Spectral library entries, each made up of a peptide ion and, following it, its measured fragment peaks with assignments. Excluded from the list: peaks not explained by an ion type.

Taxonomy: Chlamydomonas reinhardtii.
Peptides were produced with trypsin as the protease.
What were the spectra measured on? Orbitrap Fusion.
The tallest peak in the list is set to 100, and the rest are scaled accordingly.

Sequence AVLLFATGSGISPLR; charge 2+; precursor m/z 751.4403
120.081, 13.8 imm. F
143.118, 16.0 a2
171.113, 42.6 b2
175.118, 5.7 y1
199.180, 5.7 int LL-CO
227.176, 4.0 int LL
233.165, 6.6 int LF-CO
261.158, 3.6 int LF
284.196, 77.6 b3
332.196, 11.1 int LFA
374.245, 4.5 int LLF
385.255, 12.0 y3
397.280, 14.5 b4
445.283, 3.8 int LLFA
455.263, 3.8 y4-NH3
472.287, 23.7 y4
642.391, 16.0 y6
729.424, 13.5 y7
786.445, 54.5 y8
887.491, 60.0 y9
940.513, 5.3 y10-H2O
958.531, 88.6 y10
1087.581, 6.6 y11-H2O
1105.601, 100.0 y11
1218.678, 25.4 y12
Conf.: 0.99

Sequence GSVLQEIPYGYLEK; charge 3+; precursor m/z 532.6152
117.065, 10.9 a2
129.102, 9.4 y1-H2O
136.075, 26.3 imm. Y
145.060, 8.0 b2
147.112, 10.1 y1
226.118, 25.3 b3-H2O
233.128, 23.6 int PY-CO
240.096, 7.5 int QE-H2O
242.149, 9.7 int LQ
244.129, 8.3 b3
258.109, 7.3 int QE
258.145, 17.0 y2-H2O
261.123, 7.5 int PY
276.155, 16.2 y2
318.143, 22.8 int PYG
371.191, 20.4 int LQE
389.239, 10.2 y3
435.223, 29.4 y7(2+)
481.206, 21.8 int PYGY
594.292, 6.6 int PYGYL
609.325, 40.2 y5
614.310, 8.3 b6
723.337, 10.2 int PYGYLE
772.390, 41.8 y6
869.439, 100.0 y7
Conf.: 0.99

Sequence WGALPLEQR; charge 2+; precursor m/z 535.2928
159.092, 28.4 imm. W
175.119, 6.0 y1
244.108, 20.9 b2
303.177, 14.1 y2
315.145, 44.3 b3
321.682, 7.6 y5(2+)
378.223, 3.2 y6(2+)
400.234, 6.4 a4
428.229, 5.2 b4
432.219, 4.3 y3
526.779, 14.3 parent-NH3(2+)
545.303, 4.2 y4
625.330, 3.1 y5-NH3
642.357, 100.0 y5
738.419, 2.7 y6-NH3
755.441, 15.6 y6
826.478, 12.9 y7
883.499, 27.3 y8
Conf.: 0.99

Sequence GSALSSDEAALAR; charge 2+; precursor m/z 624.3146
198.087, 38.7 b3-H2O
246.155, 9.2 y2
329.182, 10.4 b4
615.310, 8.3 parent-H2O(2+)
630.355, 10.5 y6
745.384, 16.8 y7
832.414, 49.1 y8
919.447, 100.0 y9
1032.532, 11.6 y10
Conf.: 0.99

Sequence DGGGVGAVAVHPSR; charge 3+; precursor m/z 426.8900
110.071, 51.6 imm. H
173.055, 61.2 b2
175.119, 100.0 y1
287.098, 62.3 b4
299.171, 45.7 int GAVA
359.204, 82.8 y3
447.250, 54.4 y9(2+)
496.263, 89.8 y4
595.330, 86.2 y5
666.368, 63.3 y6
Conf.: 0.99

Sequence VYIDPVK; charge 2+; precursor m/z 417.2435
70.066, 8.3 imm. P
72.081, 100.0 imm. V
84.081, 3.9 imm. K-NH3
86.097, 45.0 imm. L/I
129.102, 6.2 y1-H2O
130.086, 5.9 y1-NH3
136.076, 79.2 imm. Y
147.113, 18.3 y1
169.134, 8.5 int PV-CO
197.128, 9.3 int PV
201.123, 4.4 int ID-CO
229.118, 5.1 int ID
235.144, 45.9 a2
263.138, 11.1 b2
343.234, 62.9 y3
458.261, 9.7 y4
571.344, 23.4 y5
734.407, 12.8 y6
Conf.: 0.99